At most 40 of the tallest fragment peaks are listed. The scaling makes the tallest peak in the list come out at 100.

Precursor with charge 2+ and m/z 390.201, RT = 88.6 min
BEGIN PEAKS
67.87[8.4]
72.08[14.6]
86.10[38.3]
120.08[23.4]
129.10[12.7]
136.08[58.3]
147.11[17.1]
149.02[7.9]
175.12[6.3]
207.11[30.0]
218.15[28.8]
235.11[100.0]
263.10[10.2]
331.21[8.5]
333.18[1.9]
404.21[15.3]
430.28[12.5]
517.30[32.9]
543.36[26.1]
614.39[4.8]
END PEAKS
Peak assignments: 147.11 [y1], 218.15 [y2], 333.18 [y3], 404.21 [y4], 517.30 [y5], 263.10 [b2], 129.10 [y1-H2O], 235.11 [a2], 86.10 [imm. L/I], 120.08 [imm. F]
Best candidate: DFLADAK
ID confidence: high
Elemental formula: C35H54N8O12; Monoisotopic mass: 778.3861 Da; Intensity explained: 61%; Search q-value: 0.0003; Protein: Mannose/glucose ABC transporter, glucose-binding periplasmic protein (gtsA, Q88P38); Protein's organism: Pseudomonas putida; Precursor neutral mass: 778.387 Da; Order not shown by the fragments: D1-F2

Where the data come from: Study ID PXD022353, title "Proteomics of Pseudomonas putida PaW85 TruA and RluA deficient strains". The sample under study is from Pseudomonas putida KT2440. Recorded for this sample: strain: PaW85 (KT2440 isogenic); material: whole cells; genotype: rluA deletion; medium: M9 glucose + casamino acids; time: mid-log phase. Enzyme used for proteolysis: trypsin. MS used: LTQ Orbitrap XL.